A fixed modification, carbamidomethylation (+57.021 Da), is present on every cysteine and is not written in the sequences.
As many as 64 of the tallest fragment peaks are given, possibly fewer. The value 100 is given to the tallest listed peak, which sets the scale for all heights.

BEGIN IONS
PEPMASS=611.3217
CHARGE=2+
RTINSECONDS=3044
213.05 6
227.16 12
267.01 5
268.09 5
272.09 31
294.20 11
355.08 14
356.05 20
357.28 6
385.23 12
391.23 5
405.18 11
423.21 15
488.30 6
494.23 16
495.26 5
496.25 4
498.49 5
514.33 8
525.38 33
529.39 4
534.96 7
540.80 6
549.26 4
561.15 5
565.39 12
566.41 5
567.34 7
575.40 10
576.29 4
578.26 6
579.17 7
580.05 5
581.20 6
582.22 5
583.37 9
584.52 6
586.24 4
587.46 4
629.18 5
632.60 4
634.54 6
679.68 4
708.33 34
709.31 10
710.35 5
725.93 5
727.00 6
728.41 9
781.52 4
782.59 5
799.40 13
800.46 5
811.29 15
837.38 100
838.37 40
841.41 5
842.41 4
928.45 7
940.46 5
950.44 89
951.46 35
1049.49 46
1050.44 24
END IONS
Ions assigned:
| m/z | ion |
|---|---|
| 294.20 | y_2 |
| 423.21 | y_3 |
| 494.23 | y_4 |
| 708.33 | y_6 |
| 355.08 | y_6^2 |
| 837.38 | y_7 |
| 950.44 | y_8 |
| 1049.49 | y_9 |
| 525.38 | y_9^2 |
| 272.09 | b_3 |
| 385.23 | b_4 |
| 514.33 | b_5 |
| 629.18 | b_6 |
| 728.41 | b_7 |
| 799.40 | b_8 |
| 928.45 | b_9 |
| 405.18 | y_3-H2O |
| 575.40 | y_5-H2O |
| 495.26 | y_4 13C |
| 709.31 | y_6 13C |
| 800.46 | b_8 13C |
| 838.37 | y_7 13C |
| 951.46 | y_8 13C |
| 1050.44 | y_9 13C |
Best hit: TAVIEDVAEFK
ID confidence: 0.99
Other possibilities: none close
Modifications: none | Formula: C55H88N12O19 | Share of listed intensity explained: 70% | Cleavages seen: 8 of 10 | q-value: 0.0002 | Protein match: Uncharacterized protein (TCDM_05968, V5AXN2) | Position in protein: 114-124 | Organism: Trypanosoma cruzi | Precursor neutral mass: 1220.629 Da

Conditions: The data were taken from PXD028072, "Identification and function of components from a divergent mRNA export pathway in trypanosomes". The sample analysed here came from Trypanosoma cruzi Dm28c. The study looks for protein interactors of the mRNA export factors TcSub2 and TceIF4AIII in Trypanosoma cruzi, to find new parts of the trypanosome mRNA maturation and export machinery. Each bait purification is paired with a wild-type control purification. Sample conditions: strain: Dm28c; genotype: wild type. Digestion protease: trypsin. Acquired on LTQ Orbitrap XL ETD. Expect fragment mass errors of up to 0.5 m/z.